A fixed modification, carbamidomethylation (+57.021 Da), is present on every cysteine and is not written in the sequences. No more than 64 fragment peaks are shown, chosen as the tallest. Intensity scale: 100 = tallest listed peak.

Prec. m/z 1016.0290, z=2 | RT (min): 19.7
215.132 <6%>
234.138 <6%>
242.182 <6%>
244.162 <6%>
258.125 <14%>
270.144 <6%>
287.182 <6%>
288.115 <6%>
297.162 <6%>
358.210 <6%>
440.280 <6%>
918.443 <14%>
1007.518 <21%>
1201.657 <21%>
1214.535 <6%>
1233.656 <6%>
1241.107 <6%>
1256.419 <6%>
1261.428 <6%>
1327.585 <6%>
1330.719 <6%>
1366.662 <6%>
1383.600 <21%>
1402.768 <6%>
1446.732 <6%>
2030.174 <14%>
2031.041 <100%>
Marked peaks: 1201.657 (y11), 1330.719 (y12 +E), 242.182 (b2 +LK), 1007.518 (p-NH3^2), 2031.041 (p)
ID: LKENDTESVPELVTVETK, low, 60%
Neutral mass: 2030.043 Da

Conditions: Sample conditions: organism: Schwanniomyces etchellsii; strain: CECT 11406; material: yeast cells. Digested with trypsin. Analysis was carried out on TripleTOF 6600+.